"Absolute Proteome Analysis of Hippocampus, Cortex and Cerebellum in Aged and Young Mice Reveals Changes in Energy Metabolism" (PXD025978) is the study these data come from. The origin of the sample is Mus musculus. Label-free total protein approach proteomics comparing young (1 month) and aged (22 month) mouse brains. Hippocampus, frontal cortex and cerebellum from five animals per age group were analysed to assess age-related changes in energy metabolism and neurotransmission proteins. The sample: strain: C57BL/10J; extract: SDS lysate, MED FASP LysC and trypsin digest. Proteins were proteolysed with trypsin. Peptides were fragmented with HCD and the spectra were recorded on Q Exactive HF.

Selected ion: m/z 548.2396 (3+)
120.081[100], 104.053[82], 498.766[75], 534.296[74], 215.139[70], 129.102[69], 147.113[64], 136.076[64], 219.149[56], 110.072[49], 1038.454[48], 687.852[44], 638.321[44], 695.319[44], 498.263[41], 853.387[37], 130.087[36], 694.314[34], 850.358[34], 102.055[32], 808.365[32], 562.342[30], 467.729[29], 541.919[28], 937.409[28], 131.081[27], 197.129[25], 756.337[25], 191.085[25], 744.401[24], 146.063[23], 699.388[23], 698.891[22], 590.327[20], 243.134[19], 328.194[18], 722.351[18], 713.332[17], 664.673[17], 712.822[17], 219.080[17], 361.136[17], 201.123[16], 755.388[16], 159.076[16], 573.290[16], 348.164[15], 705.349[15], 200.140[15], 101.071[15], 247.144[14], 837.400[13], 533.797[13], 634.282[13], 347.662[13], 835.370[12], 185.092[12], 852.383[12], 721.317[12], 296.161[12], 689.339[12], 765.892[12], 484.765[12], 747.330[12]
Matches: {"MSGTDLTECDEASRK": "99%"}
Modified residues: none
Calculated mass: 1641.6974 Da
Bonds covered: 8 of 14
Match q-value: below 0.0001
From protein: Regulator of G-protein signaling 3 (Rgs3, Q9DC04)
Taxon: Mus musculus
Measured neutral mass: 1641.697 Da
Stretches of unproven order: G3-L6, E11-R14
Labelled peaks: 147.113 = y1, 590.327 = y5, 705.349 = y6, 808.365 = y7, 937.409 = y8, 1038.454 = y9, 712.822 = y13++, 756.337 = y14++, 219.080 = b2, 129.102 = y1-H2O, 130.087 = y1-NH3, 747.330 = y14-H2O++, 191.085 = a2, 361.136 = internal SGTD, 102.055 = imm E, 104.053 = imm M